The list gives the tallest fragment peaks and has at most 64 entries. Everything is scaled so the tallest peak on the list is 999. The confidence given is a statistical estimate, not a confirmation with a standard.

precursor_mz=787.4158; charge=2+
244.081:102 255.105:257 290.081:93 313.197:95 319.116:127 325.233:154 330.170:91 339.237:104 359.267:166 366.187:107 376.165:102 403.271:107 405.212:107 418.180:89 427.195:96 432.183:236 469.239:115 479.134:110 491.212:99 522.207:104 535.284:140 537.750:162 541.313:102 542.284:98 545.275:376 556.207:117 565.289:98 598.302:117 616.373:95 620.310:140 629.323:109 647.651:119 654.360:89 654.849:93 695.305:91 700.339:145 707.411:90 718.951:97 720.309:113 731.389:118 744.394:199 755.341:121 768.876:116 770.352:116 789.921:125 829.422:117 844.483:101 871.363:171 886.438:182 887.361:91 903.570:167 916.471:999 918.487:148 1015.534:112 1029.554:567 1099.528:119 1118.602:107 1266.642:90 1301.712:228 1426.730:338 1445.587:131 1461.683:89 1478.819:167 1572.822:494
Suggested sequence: SWTGLISTGITYKF [tentative, 60%]
Precursor neutral mass: 1572.817 Da
Assigned peaks:
* 916.47 = y8
* 1029.55 = y9
* 432.18 = b4
* 545.28 = b5
* 654.36 = y5-NH3

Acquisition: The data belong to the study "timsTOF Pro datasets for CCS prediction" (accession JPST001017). The sample originates from Escherichia coli. Sample details: run type: fraction series; extract: tryptic digest, SCX StageTip fractionation; fraction: SCX fraction 2. The digesting enzyme was trypsin. The peptides were measured on timsTOF Pro.